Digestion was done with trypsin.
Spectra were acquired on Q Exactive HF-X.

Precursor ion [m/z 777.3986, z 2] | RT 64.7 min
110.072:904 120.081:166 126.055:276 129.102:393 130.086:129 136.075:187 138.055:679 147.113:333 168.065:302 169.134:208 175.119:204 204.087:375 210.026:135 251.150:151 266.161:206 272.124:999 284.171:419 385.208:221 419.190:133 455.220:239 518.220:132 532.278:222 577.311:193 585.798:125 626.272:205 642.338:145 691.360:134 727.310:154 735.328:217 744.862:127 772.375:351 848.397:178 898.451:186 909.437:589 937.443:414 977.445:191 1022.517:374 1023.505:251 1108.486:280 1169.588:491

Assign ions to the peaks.
110.072 imm(H); 120.081 imm(F); 129.102 y1-H2O; 130.086 y1-NH3; 147.113 y1; 251.150 LH internal; 266.161 y2-H2O; 272.124 b3; 284.171 y2; 385.208 b4; 455.220 y7^2; 532.278 b5; 772.375 y6; 909.437 y7; 1022.517 y8; 1169.588 y9

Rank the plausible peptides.
GDVIFLHC[Carbamidomethyl]NTLHK
Posterior probability: 0.99
Also possible: none

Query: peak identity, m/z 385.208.
m/z 385.208 corresponds to b4, i.e. the first 4 residues (GDVI), charge 1+.